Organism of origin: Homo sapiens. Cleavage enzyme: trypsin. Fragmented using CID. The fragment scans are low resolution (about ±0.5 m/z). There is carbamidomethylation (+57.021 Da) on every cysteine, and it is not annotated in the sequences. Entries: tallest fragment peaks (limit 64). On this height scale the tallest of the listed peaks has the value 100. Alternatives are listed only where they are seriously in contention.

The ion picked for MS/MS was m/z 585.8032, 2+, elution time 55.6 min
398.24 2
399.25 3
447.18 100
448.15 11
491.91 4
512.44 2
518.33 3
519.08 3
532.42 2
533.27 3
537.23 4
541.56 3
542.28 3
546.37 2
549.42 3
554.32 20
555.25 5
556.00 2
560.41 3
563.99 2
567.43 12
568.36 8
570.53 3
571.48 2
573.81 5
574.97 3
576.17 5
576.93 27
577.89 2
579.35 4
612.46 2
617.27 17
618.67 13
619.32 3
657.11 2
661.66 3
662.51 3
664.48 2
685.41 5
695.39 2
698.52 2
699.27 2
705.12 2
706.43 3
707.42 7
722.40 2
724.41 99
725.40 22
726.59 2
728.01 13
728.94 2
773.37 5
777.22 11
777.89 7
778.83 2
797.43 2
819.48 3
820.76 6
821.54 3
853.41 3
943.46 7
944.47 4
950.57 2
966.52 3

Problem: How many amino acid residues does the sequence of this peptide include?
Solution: Residues: 12.

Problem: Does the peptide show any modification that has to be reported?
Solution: Negative.

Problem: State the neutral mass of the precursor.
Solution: With 1.00728 as the proton mass, (m/z − 1.00728) × 2 = 1169.592 Da.

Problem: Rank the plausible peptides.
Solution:
#1 VVAQGVGIPEDS [99%]

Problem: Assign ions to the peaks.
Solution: {"398.24": "b_4", "447.18": "y_4", "448.15": "y_4 iso1", "542.28": "y_5-H2O", "554.32": "b_6", "555.25": "b_6 iso1", "576.93": "prec-H2O^2", "617.27": "y_6", "706.43": "b_8-H2O", "707.42": "b_8-NH3", "724.41": "b_8", "725.40": "b_8 iso1", "773.37": "y_8", "950.57": "b_10"}

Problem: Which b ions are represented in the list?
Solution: b4, b6, b8 and b10.

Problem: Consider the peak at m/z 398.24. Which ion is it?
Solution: Peak m/z 398.24 -> b_4: the first 4 residues (VVAQ), charge 1+.

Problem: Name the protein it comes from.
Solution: Protein AMBP (AMBP, P02760), residues 167 to 178.

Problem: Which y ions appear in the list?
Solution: y4, y6 and y8.